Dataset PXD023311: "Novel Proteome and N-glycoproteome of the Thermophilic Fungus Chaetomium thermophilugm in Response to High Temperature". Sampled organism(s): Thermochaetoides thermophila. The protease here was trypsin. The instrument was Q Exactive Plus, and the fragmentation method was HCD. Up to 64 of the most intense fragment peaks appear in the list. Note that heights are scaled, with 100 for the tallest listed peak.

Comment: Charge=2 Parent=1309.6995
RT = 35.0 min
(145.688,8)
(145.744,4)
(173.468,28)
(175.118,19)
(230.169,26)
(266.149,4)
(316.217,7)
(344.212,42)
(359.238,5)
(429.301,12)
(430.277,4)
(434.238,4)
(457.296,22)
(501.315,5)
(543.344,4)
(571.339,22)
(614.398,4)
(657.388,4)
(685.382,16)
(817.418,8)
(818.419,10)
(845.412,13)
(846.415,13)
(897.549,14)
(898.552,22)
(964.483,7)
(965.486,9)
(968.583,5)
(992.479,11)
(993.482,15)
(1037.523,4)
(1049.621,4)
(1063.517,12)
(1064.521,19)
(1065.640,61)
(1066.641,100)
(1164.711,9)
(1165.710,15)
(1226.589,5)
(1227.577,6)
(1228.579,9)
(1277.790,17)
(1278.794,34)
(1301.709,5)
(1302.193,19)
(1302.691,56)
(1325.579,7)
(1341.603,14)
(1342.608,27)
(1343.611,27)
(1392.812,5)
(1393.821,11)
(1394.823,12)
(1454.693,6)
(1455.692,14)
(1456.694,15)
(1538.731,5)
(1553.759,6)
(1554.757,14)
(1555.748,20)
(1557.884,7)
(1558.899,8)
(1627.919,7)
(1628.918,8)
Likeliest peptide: (+229.16)-NLNNC(+57.02)FAYDLVPAPSVLAAALR - 99%
PTMs: a TMT 6/10/11-plex tag on the N-terminus and carbamidomethylation on C5 | Mass error: -1.7 ppm | Intensity explained: 42% | Bonds covered: 18 of 21 | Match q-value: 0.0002 | Protein: Cytochrome c oxidase subunit 6, mitochondrial (CTHT_0028390, G0S7J7) | Measured neutral mass: 2617.384 Da | Stretches of unproven order: P14-V16, A20-L21
Labelled peaks: y1 = 175.12 | tag ion = 230.17 | int(PAP) = 266.15 | a1 = 316.22 | b1 = 344.21 | y3 = 359.24 | a2 = 429.30 | y4 = 430.28 | b2 = 457.30 | y5 = 501.32 | a3 = 543.34 | b3 = 571.34 | y6 = 614.40 | a4 = 657.39 | b4 = 685.38 | a5 = 817.42 | b5 = 845.41 | b5 iso1 = 846.42 | y9 = 897.55 | a6 = 964.48 | y10 = 968.58 | b6 = 992.48 | b7 = 1063.52 | y11 = 1065.64 | y12 = 1164.71 | b8 = 1226.59 | y13 = 1277.79 | b9 = 1341.60 | y14 = 1392.81 | b10 = 1454.69 | b11 = 1553.76